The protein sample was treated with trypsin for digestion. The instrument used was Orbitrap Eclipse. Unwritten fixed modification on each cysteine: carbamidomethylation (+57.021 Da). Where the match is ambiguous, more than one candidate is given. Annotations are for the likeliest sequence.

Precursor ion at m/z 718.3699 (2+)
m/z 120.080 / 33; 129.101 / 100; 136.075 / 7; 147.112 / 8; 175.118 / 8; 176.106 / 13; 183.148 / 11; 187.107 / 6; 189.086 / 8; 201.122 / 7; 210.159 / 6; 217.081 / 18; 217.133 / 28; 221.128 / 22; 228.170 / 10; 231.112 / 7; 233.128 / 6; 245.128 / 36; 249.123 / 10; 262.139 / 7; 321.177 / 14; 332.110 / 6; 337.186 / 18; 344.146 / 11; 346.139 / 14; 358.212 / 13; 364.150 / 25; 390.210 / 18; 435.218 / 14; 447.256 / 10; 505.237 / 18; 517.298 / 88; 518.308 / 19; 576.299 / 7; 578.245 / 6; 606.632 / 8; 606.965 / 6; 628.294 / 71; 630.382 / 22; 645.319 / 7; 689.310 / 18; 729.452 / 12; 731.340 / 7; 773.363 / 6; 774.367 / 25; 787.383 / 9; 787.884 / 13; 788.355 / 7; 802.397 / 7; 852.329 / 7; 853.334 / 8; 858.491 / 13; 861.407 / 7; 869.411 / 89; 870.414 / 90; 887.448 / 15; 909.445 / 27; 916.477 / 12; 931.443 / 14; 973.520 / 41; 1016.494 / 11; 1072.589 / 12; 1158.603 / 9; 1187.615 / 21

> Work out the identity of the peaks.
| m/z | ion |
|---|---|
| 147.112 | y(1) +K |
| 321.177 | y(3) +SS |
| 517.298 | y(5) +PV |
| 630.382 | y(6) +I |
| 729.452 | y(7) +V |
| 858.491 | y(8) +E |
| 973.520 | y(9) +D |
| 1072.589 | y(10) +V |
| 1187.615 | y(11) +D |
| 249.123 | b(2) +FT |
| 364.150 | b(3) +D |
| 578.245 | b(5) +VD |
| 1016.494 | b(9) |
| 129.101 | y(1)-H2O |
| 231.112 | b(2)-H2O |
| 346.139 | b(3)-H2O |
| 221.128 | a(2) |
| 344.146 | VDE internal |
| 120.080 | immonium F |

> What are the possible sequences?
FTDVDEVIPVSSK
ID confidence: 0.99
Next best: none

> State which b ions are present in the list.
b2, b3, b5 and b9.